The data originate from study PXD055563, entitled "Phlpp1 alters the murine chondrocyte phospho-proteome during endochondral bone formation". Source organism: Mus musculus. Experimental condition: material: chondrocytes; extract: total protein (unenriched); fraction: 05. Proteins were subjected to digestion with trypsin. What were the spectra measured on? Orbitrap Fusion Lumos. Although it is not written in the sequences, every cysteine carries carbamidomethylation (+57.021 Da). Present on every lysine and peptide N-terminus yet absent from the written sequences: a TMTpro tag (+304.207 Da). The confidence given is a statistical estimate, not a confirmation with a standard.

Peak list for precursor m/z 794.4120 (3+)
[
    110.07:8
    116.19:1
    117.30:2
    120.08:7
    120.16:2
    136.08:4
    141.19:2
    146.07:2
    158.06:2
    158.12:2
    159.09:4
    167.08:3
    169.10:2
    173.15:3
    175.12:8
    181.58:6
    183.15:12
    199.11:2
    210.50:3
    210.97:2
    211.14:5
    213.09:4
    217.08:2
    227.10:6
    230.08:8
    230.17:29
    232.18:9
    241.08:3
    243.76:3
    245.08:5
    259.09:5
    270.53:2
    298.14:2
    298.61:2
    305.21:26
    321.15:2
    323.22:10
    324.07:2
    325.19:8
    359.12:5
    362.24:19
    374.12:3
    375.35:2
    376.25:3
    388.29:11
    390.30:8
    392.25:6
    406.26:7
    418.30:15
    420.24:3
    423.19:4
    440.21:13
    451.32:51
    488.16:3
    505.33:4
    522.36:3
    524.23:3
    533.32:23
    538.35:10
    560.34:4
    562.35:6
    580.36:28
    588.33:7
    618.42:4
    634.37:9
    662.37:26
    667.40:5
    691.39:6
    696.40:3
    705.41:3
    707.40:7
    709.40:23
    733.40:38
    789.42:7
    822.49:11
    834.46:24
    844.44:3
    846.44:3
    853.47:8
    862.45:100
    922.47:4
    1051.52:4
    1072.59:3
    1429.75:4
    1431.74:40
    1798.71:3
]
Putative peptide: IDEAEPLNDEELEEK - 99%
Molecular formula: C90[13C]14H167N19[15N]4O39; Intensity explained: 62%; Cleavages seen: 10 of 14; Protein: SWI/SNF-related matrix-associated actin-dependent regulator of chromatin subfamily A member 5 (Smarca5, Q91ZW3); Protein positions: 819-833; Protein's organism: Mus musculus; Measured neutral mass: 2380.214 Da; Order not shown by the fragments: P6-L7, N8-E11
What each peak is:
| m/z | ion |
|---|---|
| 183.15 | internal-PL-CO |
| 199.11 | internal-EP-CO |
| 211.14 | internal-PL |
| 217.08 | internal-DE-CO |
| 227.10 | internal-EP |
| 230.08 | internal-ND |
| 241.08 | internal-EE-H2O |
| 245.08 | internal-DE |
| 259.09 | internal-EE |
| 298.14 | internal-AEP |
| 305.21 | intact tag |
| 325.19 | internal-PLN |
| 359.12 | internal-NDE |
| 374.12 | internal-DEE |
| 390.30 | a1+ |
| 418.30 | b1+ |
| 440.21 | internal-PLND |
| 451.32 | y1+ |
| 488.16 | internal-NDEE |
| 505.33 | a2+ |
| 533.32 | b2+ |
| 562.35 | y2-H2O+ |
| 580.36 | y2+ |
| 634.37 | a3+ |
| 662.37 | b3+ |
| 691.39 | y3-H2O+ |
| 705.41 | a4+ |
| 709.40 | y3+ |
| 733.40 | b4+ |
| 822.49 | y4+ |
| 834.46 | a5+ |
| 844.44 | b5-H2O+ |
| 862.45 | b5+ |
| 1072.59 | b7+ |